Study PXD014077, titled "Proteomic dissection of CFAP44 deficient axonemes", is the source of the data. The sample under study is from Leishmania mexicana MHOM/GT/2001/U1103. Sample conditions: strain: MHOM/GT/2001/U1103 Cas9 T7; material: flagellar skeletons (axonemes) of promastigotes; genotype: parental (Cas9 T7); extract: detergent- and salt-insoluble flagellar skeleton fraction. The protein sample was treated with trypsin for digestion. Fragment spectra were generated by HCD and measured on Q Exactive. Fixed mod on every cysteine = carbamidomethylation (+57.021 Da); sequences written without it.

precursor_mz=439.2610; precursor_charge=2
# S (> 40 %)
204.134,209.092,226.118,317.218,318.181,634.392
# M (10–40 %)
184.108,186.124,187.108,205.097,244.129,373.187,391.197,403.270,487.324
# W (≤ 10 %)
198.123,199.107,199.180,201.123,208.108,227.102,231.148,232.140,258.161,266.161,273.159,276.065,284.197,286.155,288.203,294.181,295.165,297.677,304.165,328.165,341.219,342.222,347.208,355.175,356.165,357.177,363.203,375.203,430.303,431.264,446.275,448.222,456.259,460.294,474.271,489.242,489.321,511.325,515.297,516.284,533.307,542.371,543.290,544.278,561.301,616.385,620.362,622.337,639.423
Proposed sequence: DKFGLIGK - 99%
Molecular formula: C41H68N10O11
Intensity explained: 67%
Stretches of unproven order: D1-K2, G7-K8
Peak annotations:
y2-H2O	186.124
y2-NH3	187.108
y2	204.134
int FG	205.097
b2-H2O	226.118
b2-NH3	227.102
b2	244.129
int GLI	284.197
y3	317.218
int FGL	318.181
int GLIG	341.219
a3	363.203
b3-H2O	373.187
b3	391.197
y4	430.303
int FGLI	431.264
int KFGL	446.275
b4	448.222
y5	487.324
a5	533.307
b5-H2O	543.290
b5-NH3	544.278
b5	561.301
y6	634.392